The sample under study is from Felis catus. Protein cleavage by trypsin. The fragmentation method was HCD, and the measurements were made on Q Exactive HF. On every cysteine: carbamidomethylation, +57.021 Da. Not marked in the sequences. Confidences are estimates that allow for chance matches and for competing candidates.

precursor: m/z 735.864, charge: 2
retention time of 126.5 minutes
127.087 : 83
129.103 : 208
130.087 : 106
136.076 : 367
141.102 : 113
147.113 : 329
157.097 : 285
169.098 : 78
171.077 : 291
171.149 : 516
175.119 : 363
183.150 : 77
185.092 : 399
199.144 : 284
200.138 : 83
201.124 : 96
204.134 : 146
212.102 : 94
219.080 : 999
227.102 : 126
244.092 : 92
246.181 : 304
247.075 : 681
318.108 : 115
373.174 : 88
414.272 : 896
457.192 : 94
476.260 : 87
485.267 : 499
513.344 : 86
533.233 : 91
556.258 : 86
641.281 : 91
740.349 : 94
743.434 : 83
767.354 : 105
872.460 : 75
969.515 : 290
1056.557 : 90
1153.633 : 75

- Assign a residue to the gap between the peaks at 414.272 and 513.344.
  The gap is 99.072, which matches valine (V), residue mass 99.068.

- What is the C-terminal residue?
  Lysine, written K.

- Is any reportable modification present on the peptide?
  No reportable modification.

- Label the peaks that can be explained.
  y1 +K 147.113, y2 +G 204.134, y4 +PL 414.272, y5 +V 513.344, y7 +TE 743.434, y9 +PE 969.515, y9++ 485.267, y10 +S 1056.557, b2 +DM 247.075, b3 +A 318.108, y1-H2O 129.103, y1-NH3 130.087, y9-H2O++ 476.260, a2 219.080, AP-CO internal 141.102, PS-CO internal 157.097, AP internal 169.098, PS internal 185.092, PE internal 227.102, PETE internal 457.192, PETEV internal 556.258, PSPETE internal 641.281

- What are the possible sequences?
  DMAPSPETEVPLGK, very high, 99%

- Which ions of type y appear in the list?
  y1, y2, y4, y5, y7, y9 and y10.

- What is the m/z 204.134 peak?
  Peak m/z 204.134 -> y2: the last 2 residues (GK), charge 1+.

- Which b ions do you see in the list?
  b2 and b3.

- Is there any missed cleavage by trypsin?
  None were missed.